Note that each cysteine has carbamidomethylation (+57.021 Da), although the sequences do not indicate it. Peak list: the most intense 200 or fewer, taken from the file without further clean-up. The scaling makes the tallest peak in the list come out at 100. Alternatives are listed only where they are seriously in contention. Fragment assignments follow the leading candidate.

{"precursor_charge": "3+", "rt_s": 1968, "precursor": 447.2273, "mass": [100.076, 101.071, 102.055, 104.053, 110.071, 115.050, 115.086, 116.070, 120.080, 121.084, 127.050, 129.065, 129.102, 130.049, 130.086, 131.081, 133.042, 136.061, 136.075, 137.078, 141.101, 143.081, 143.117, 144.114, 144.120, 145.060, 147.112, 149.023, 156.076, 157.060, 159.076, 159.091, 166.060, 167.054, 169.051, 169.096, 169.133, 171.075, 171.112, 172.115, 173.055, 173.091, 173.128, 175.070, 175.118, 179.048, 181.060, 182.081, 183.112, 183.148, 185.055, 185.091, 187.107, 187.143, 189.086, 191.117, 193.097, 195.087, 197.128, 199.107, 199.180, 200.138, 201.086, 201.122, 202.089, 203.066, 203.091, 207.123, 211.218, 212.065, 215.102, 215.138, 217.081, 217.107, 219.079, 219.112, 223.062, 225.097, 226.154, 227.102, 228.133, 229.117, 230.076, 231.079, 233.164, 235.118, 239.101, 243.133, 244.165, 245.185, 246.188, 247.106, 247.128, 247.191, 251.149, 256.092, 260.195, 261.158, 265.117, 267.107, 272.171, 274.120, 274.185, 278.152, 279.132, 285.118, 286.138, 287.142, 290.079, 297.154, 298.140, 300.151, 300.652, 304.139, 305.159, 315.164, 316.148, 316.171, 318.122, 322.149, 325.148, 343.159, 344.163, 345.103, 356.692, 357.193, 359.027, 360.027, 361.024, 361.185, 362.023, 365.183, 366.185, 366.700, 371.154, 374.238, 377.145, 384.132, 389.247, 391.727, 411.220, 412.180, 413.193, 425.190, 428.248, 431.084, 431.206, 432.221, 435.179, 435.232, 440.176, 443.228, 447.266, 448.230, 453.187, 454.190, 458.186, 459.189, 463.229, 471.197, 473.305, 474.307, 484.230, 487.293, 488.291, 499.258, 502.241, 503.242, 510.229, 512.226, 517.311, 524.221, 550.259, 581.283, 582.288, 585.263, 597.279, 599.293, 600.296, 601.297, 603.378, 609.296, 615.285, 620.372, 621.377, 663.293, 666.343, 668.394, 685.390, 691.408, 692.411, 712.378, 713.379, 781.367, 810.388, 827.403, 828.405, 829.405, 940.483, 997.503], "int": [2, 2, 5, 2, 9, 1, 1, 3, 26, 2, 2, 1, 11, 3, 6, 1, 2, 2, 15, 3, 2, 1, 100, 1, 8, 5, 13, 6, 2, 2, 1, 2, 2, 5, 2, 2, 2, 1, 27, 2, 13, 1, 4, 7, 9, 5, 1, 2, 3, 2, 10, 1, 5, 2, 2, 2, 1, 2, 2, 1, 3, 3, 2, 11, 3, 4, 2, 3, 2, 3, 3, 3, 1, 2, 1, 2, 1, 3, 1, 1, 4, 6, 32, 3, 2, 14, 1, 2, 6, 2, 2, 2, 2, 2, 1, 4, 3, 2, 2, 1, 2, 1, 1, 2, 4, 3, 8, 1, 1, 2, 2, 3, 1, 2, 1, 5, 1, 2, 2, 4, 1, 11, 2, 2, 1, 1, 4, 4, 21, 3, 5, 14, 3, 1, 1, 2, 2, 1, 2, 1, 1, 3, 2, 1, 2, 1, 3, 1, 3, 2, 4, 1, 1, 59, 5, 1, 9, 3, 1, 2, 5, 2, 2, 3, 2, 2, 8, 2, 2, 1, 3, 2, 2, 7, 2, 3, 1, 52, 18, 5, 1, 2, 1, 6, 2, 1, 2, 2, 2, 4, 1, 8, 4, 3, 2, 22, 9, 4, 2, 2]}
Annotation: a2 at 143.117 | y5 at 599.293 | int(DGG) at 230.076 | b2 at 171.112 | y7 at 827.403 | y5 13C at 600.296 | int(PH) at 235.118 | y3 at 365.183 | y1 at 147.112 | int(DG) at 173.055 | b4 at 343.159 | y1-H2O at 129.102 | int(LD-CO) at 201.122 | y7 13C at 828.405 | immonium H at 110.071 | a2 13C at 144.120 | y4 at 502.241 | b3 at 286.138 | y6 at 712.378 | y5-H2O at 581.283 | y1-NH3 at 130.086 | int(LD) at 229.117 | int(VD-CO) at 187.107 | y5 13C2 at 601.297 | a4 at 315.164 | int(PHSM) at 453.187 | int(DG-CO) at 145.060 | int(PHS) at 322.149 | int(GGL) at 228.133 | y7 13C2 at 829.405 | y6 13C at 713.379 | int(HS) at 225.097 | y5++ at 300.151 | int(VD) at 215.102 | y3 13C at 366.185 | int(PH-CO) at 207.123 | int(DGG) 13C at 231.079 | y8 at 940.483 | y2 at 278.152 | y9 at 997.503 | int(IPHS) at 435.232 | y5-H2O 13C at 582.288 | y4-H2O at 484.230 | int(PHS-H2O) at 304.139 | y9++ at 499.258 | b2 13C at 172.115 | b4 13C at 344.163 | immonium M at 104.053 | y4 13C at 503.242 | a4 13C at 316.171 | b4-H2O at 325.148 | int(GG) at 115.050 | int(DIPH) at 463.229 | int(SM) at 219.079 | b3 13C at 287.142 | y6++ at 356.692 | int(PHSM) 13C at 454.190 | b12++ at 597.279 | y5++ 13C at 300.652
Putative IDs: {"AVDGGLDIPHSMK": "confident"}
Chemical formula: C57H94N16O19S; Cleavages seen: 11 of 12; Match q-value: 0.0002; Observed mass: 1338.660 Da; Peptide ends: one end was not made by the enzyme

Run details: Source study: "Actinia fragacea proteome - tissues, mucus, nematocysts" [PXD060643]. Taxonomy: Actinia fragacea. Proteins were digested with trypsin. Instrument: Q Exactive HF.